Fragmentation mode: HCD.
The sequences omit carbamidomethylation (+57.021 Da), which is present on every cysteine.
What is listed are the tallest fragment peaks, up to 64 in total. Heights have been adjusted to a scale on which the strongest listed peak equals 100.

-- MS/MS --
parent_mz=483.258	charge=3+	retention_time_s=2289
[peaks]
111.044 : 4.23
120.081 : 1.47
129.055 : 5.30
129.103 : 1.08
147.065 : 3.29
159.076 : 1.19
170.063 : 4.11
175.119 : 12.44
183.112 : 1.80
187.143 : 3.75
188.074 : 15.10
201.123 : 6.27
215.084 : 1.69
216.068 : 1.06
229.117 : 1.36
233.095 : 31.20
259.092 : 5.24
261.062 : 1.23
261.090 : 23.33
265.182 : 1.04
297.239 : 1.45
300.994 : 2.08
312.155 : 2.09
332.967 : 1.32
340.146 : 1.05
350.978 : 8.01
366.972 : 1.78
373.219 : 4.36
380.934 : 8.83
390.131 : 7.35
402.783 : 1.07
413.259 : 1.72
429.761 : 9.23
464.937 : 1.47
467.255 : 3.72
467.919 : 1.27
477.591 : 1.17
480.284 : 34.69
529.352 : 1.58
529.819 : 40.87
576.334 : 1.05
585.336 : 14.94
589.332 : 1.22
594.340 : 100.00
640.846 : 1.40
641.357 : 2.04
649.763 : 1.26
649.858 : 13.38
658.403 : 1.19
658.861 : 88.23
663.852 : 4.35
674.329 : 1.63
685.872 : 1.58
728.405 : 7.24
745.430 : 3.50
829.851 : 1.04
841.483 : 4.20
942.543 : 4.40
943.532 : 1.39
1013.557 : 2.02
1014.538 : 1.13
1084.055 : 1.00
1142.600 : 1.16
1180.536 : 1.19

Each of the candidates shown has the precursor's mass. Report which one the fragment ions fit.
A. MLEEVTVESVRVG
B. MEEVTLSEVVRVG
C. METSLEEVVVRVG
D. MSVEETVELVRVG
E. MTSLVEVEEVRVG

Answer: B (MEEVTLSEVVRVG).

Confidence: 0.90
Labelled peaks: 529.352 -> y5 | 265.182 -> y5^2+ | 658.403 -> y6 | 745.430 -> y7 | 373.219 -> y7^2+ | 429.761 -> y8^2+ | 480.284 -> y9^2+ | 529.819 -> y10^2+ | 594.340 -> y11^2+ | 658.861 -> y12^2+ | 261.090 -> b2 | 390.131 -> b3 | 413.259 -> y4-17 | 728.405 -> y7-17 | 841.483 -> y8-17 | 942.543 -> y9-17 | 585.336 -> y11-18^2+ | 649.858 -> y12-18^2+ | 233.095 -> a2 | 477.591 -> parent-17^3+ | 201.123 -> internal-VT